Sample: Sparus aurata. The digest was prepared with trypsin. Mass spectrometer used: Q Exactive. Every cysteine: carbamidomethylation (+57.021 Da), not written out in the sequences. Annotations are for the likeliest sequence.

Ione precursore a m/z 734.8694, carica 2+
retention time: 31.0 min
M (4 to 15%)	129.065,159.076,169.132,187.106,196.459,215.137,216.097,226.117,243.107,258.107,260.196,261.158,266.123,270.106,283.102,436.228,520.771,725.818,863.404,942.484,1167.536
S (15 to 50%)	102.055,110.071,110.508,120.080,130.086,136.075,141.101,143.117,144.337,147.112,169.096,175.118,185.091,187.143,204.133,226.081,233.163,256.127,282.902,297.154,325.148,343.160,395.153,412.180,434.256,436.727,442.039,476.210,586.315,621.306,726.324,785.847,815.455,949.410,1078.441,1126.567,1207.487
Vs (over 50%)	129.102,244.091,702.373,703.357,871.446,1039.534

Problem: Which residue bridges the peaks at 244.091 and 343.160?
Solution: The interval measures 99.069 and matches valine (V), residue mass 99.068.

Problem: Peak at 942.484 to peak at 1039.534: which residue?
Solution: With a residue mass of 97.053, proline (P) matches the gap of 97.050.

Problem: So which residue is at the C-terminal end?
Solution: It is lysine (K).

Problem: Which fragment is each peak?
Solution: 147.112 [y(1)]; 434.256 [y(4)]; 703.357 [y(7)]; 871.446 [y(9)]; 436.228 [y(9)(2+)]; 942.484 [y(10)]; 1039.534 [y(11)]; 1126.567 [y(12)]; 244.091 [b(2)]; 343.160 [b(3)]; 129.102 [y(1)-H2O]; 130.086 [y(1)-NH3]; 226.081 [b(2)-H2O]; 325.148 [b(3)-H2O]; 412.180 [b(4)-H2O]; 102.055 [a(1)]; 216.097 [a(2)]; 141.101 [int. PA-CO]; 169.096 [int. PA]; 185.091 [int. SP]; 187.106 [int. VS]; 226.117 [int. APG]; 256.127 [int. SPA]; 270.106 [int. PGD]

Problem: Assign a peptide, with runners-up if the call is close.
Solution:
1. ENVSPAPAPGDTSVK	almost certain

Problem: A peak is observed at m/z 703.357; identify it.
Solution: That peak, m/z 703.357, is y(7): the last 7 residues (PGDTSVK), charge 1+.

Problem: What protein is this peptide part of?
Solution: [histone H3]-trimethyl-L-lysine(4) demethylase (kdm5c, A0A671W0K4), residues 288 to 302.